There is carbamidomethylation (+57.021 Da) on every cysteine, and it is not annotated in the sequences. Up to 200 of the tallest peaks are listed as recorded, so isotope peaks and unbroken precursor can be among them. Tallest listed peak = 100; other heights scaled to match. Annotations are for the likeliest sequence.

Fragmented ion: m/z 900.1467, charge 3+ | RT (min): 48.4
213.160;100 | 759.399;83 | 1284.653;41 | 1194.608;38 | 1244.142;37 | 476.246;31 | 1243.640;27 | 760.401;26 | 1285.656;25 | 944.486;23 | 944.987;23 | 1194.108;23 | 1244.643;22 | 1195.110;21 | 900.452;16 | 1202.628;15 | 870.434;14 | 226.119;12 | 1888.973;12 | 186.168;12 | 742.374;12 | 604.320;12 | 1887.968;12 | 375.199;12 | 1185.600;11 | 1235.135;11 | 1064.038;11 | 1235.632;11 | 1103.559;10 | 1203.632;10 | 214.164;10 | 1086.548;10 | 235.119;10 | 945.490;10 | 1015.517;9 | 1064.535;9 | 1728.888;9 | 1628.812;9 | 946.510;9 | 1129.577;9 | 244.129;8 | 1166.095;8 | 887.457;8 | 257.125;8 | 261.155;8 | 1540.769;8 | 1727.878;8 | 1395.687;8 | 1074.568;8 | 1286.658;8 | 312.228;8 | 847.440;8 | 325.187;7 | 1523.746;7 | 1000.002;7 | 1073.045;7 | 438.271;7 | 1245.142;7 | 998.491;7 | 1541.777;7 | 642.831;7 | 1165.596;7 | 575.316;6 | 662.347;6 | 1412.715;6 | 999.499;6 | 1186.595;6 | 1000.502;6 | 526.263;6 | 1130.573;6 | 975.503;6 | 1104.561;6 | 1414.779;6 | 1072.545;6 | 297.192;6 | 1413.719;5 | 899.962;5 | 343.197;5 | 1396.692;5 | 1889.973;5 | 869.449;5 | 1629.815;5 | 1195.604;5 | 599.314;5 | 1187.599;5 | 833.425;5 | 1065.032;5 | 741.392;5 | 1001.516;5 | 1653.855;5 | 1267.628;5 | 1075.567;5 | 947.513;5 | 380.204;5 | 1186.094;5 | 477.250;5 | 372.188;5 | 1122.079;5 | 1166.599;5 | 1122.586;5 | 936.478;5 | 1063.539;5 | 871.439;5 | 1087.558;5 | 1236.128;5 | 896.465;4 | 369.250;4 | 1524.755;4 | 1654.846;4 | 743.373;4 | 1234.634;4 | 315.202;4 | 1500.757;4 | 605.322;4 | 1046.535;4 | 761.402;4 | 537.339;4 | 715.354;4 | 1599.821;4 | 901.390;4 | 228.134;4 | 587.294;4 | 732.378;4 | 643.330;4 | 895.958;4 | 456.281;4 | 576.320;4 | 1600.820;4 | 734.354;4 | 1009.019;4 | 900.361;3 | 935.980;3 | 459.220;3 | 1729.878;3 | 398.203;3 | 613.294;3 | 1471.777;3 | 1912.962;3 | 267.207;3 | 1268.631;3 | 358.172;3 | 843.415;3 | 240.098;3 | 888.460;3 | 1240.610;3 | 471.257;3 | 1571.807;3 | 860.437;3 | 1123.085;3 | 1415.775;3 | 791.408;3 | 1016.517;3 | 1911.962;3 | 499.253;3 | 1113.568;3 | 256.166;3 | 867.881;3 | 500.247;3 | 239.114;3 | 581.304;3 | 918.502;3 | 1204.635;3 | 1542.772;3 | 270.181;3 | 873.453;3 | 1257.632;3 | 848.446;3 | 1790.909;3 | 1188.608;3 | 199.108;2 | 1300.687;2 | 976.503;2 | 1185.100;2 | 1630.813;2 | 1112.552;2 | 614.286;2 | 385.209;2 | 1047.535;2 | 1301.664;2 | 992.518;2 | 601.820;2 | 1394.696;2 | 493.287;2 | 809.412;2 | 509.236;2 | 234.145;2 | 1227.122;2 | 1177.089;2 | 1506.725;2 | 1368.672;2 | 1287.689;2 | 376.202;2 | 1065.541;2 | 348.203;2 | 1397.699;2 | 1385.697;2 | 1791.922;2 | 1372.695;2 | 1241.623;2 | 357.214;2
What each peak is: b2 (213.160); y7 (759.399); y12 (1284.653); y22 2+ M+1 (1194.608); y23 2+ M+1 (1244.142); y4 (476.246); y23 2+ (1243.640); y7 M+1 (760.401); y12 M+1 (1285.656); y17 2+ (944.486); y17 2+ M+1 (944.987); y22 2+ (1194.108); y23 2+ M+2 (1244.643); y22 2+ M+2 (1195.110); y8-NH3 (870.434); internal QP (226.119); y17 M+1 (1888.973); y7-NH3 (742.374); internal PHIQQ (604.320); y17 (1887.968); y3 (375.199); y22-NH3 2+ (1185.600); y23-NH3 2+ (1235.135); y19-NH3 2+ (1064.038); y23-NH3 2+ M+1 (1235.632); b2 M+1 (214.164); y10 (1086.548); internal PH (235.119); y17 2+ M+2 (945.490); y9 (1015.517); y19-NH3 2+ M+1 (1064.535); y2-NH3 (244.129); y21 2+ M+1 (1166.095); y8 (887.457); internal QQ (257.125); y2 (261.155); y14 (1540.769); y13-NH3 (1395.687); y12 M+2 (1286.658); b3 (312.228); y14-NH3 (1523.746); y19 2+ M+1 (1073.045); b5-H2O (438.271); y23 2+ M+3 (1245.142); y9-NH3 (998.491); y14 M+1 (1541.777); y12 2+ (642.831); y21 2+ (1165.596); y5 (575.316); y6 (662.347); y13 (1412.715); y9-NH3 M+1 (999.499); y22-NH3 2+ M+2 (1186.595); y9-NH3 M+2 (1000.502); internal PTAQQ (526.263); b13 (1414.779); y19 2+ (1072.545); y13 M+1 (1413.719); internal VGSV (343.197); y13-NH3 M+1 (1396.692); y17 M+2 (1889.973); y8-H2O (869.449); y22 2+ M+3 (1195.604); y19-NH3 2+ M+2 (1065.032); y7-H2O (741.392); y15 (1653.855); y12-NH3 (1267.628); y7 2+ (380.204); y22-NH3 2+ M+1 (1186.094); y4 M+1 (477.250); internal GSVQ (372.188); y20 2+ (1122.079); y21 2+ M+2 (1166.599); y20 2+ M+1 (1122.586); y17-NH3 2+ M+1 (936.478); y19-H2O 2+ (1063.539); y8-NH3 M+1 (871.439); y10 M+1 (1087.558); y23-NH3 2+ M+2 (1236.128); y16 2+ M+1 (896.465); b4 (369.250); y14-NH3 M+1 (1524.755); y15 M+1 (1654.846); y7-NH3 M+1 (743.373); y23-H2O 2+ (1234.634); internal PHIQQ M+1 (605.322); y7 M+2 (761.402); b6-H2O (537.339); internal VQ (228.134); y12 2+ M+1 (643.330); y16 2+ (895.958); b5 (456.281); y5 M+1 (576.320); y17-NH3 2+ (935.980); y4-NH3 (459.220); internal QPTA (398.203); internal PSVTNN (613.294); y12-NH3 M+1 (1268.631); y3-NH3 (358.172); y8 M+1 (888.460); y20 2+ M+2 (1123.085); b13 M+1 (1415.775); y9 M+1 (1016.517); y9-H2O 2+ (499.253); y20-NH3 2+ (1113.568); y14 M+2 (1542.772); internal IVG (270.181); y16 (1790.909); internal PT (199.108); y22-H2O 2+ (1185.100); internal PSVT (385.209); y13-H2O (1394.696); y3 M+1 (376.202); y19-NH3 2+ M+3 (1065.541); internal PHI (348.203); y13-NH3 M+2 (1397.699); y16 M+1 (1791.922); internal IVGS (357.214)
Best candidate: VIVGSVQQPHIQQPTAQQPSVTNNK (0.99)
Mods: none; Calculated monoisotopic mass: 2697.4198 Da; Explained intensity: 76%; Bond coverage: 20 of 24; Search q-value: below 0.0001; Precursor neutral mass: 2697.418 Da

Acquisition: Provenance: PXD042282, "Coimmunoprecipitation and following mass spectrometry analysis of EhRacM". The sample was prepared from Entamoeba histolytica HM-1:IMSS. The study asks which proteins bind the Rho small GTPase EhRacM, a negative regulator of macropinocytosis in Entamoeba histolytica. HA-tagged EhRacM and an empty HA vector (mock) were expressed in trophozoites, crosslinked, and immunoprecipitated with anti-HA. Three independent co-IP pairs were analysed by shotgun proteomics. The protein sample was treated with trypsin for digestion. Spectra were acquired on Orbitrap Fusion Lumos.